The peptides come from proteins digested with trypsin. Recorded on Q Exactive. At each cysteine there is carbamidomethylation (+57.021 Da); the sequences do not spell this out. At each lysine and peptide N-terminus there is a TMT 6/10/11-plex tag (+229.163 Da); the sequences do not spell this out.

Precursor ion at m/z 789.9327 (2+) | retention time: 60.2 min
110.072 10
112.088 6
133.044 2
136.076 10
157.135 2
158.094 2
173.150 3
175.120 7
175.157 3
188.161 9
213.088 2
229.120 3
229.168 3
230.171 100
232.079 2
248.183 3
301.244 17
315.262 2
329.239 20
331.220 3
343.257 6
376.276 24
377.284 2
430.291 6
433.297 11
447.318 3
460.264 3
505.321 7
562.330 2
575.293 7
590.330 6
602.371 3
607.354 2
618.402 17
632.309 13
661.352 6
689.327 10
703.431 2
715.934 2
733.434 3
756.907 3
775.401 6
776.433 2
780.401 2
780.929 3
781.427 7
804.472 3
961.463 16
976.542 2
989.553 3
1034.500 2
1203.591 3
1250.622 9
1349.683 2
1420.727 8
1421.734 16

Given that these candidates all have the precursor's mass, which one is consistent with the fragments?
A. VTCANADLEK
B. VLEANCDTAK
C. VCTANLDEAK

The peptide is VTCANADLEK (A). b and y ion matches: 14 for A, 5 for B and 9 for C.

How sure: 99%
Marked peaks: 133.044: immonium C(cam) | 230.171: intact tag | 301.244: a1 | 329.239: b1 | 376.276: y1 | 430.291: b2 | 505.321: y2 | 562.330: a3 | 575.293: y8 2+ | 618.402: y3 | 661.352: b4 | 733.434: y4 | 775.401: b5 | 780.929: precursor-H2O 2+ | 781.427: precursor-NH3 2+ | 804.472: y5 | 961.463: b7 | 989.553: y7 | 1203.591: b9 | 1250.622: y9